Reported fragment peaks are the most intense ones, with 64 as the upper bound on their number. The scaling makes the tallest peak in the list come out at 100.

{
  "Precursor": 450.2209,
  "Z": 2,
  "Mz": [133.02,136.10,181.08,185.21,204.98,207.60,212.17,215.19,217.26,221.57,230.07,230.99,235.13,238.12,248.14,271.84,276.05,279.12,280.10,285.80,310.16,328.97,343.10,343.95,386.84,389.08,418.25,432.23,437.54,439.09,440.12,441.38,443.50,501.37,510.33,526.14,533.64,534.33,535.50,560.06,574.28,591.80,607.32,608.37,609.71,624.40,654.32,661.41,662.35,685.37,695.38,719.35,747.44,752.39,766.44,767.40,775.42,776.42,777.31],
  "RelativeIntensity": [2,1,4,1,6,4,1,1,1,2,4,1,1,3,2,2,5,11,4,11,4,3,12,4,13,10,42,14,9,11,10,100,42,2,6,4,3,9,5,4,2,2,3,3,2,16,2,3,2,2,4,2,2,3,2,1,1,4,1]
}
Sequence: M[Oxidation]GANSLER[Label:13C(6)] (85%)
Modifications: oxidation on M1 and a heavy SILAC label on R8 | Monoisotopic mass: 898.4274 Da | Error: -0.2 ppm | Explained intensity: 35% | Cleavages seen: 6 of 7 | Protein: Heterogeneous nuclear ribonucleoprotein M (HNRNPM, P52272) | Precursor neutral mass: 898.427 Da | Order taken from the database: S5-L6
Assigned peaks:
- y1, 181.08
- b2, 204.98
- a3, 248.14
- b3, 276.05
- y2, 310.16
- precursor-H2O(2+), 441.38
- y4, 510.33
- y5-NH3, 607.32
- y5, 624.40
- y6, 695.38
- y7, 752.39

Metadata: The sample was obtained from Homo sapiens. Sample conditions: strain: Flp-In T-REx 293; material: cells; time: 3 h induction. Proteins were cut into peptides with trypsin. Data acquired on LTQ Orbitrap Elite. MS2 resolution: low (0.5 m/z tolerance).